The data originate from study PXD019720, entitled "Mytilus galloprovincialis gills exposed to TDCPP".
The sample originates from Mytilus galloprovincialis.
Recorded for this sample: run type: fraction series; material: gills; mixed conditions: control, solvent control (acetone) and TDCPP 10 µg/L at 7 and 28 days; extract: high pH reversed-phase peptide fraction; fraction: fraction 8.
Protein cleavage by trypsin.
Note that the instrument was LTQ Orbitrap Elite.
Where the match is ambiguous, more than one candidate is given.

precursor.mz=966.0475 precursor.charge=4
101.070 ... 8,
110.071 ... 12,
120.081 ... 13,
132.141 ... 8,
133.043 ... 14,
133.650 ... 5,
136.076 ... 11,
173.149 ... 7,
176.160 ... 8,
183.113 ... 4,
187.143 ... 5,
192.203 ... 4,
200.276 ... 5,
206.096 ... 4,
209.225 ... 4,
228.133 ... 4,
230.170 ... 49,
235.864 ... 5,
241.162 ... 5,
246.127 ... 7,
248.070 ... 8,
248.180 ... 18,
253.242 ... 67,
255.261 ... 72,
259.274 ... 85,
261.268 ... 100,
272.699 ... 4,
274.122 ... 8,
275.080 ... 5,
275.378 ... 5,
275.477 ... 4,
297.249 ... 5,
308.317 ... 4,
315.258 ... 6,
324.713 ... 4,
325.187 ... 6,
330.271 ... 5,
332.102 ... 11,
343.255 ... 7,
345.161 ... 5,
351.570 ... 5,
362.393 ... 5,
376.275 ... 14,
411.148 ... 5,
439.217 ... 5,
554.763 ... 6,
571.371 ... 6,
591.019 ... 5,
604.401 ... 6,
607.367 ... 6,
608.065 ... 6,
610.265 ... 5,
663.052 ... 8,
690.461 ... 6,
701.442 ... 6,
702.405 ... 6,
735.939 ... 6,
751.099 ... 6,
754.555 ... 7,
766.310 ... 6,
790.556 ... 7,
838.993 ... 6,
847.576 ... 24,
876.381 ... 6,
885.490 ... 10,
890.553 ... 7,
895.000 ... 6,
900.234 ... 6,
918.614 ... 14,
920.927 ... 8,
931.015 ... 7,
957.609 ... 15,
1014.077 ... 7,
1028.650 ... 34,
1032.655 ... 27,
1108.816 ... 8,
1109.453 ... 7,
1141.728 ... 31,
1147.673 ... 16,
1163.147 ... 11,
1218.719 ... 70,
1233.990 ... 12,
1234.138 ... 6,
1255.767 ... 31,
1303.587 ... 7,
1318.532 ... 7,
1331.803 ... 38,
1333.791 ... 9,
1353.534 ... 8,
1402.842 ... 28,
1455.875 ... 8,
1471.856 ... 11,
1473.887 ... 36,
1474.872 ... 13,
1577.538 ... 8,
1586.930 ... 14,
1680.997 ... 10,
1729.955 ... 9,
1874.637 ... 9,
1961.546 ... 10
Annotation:
Q immonium 101.070
C(cam) immonium 133.043
intact tag 230.170
a1+ 315.258
GNC(cam) internal 332.102
b1+ 343.255
C(cam)IA internal 345.161
y1+ 376.275
b7++ 571.371
b10++ 735.939
y3+ 790.556
y4+ 847.576
y5+ 918.614
y14++ 931.015
b5+ 957.609
b6+ 1028.650
y6+ 1032.655
b7+ 1141.728
y7+ 1147.673
y8+ 1218.719
b8+ 1255.767
y9+ 1331.803
y10+ 1402.842
y11-H2O+ 1455.875
y11+ 1473.887
y13-NH3+ 1729.955
Proposed peptide: (tmt)-LK(tmt)EGAAINQSLSC(cam)LGNC(cam)IAALADNAGGK(tmt)K(tmt) - 99%
Mods: a TMT 6/10/11-plex tag on the N-terminus, a TMT 6/10/11-plex tag on K2, carbamidomethylation on C13, carbamidomethylation on C17, a TMT 6/10/11-plex tag on K28 and a TMT 6/10/11-plex tag on K29
Theoretical neutral mass: 3860.1424 Da
Precursor error: +4.8 ppm
Matched intensity: 39%
Cleavages seen: 17 of 28
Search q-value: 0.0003
Observed mass: 3860.161 Da
Stretches of unproven order: K2-A5, Q9-S10, L11-G15, N16-I18, G27-K28